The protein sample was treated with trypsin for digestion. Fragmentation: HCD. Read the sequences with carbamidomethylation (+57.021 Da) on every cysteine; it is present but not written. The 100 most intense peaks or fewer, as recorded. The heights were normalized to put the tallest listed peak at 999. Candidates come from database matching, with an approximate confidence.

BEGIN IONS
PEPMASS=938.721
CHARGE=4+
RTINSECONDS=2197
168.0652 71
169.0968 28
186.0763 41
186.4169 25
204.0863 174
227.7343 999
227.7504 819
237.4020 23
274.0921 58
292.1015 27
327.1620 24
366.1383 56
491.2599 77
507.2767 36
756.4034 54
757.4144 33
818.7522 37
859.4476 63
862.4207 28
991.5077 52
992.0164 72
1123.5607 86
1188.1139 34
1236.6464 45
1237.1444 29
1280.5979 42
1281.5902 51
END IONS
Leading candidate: SLSCANLSTFAQPPPAQPPAPPASQLSGSQTGVSSSVK
Match probability: 0.60
Close rivals: something else (0.40)
Measured neutral mass: 3750.855 Da
Peak assignments: 507.28 [y5], 991.51 [y21^2], 992.02 [y21^2+i], 1123.56 [y12], 1188.11 [y25^2], 1236.65 [y13], 1280.60 [b12], 1281.59 [b12+i]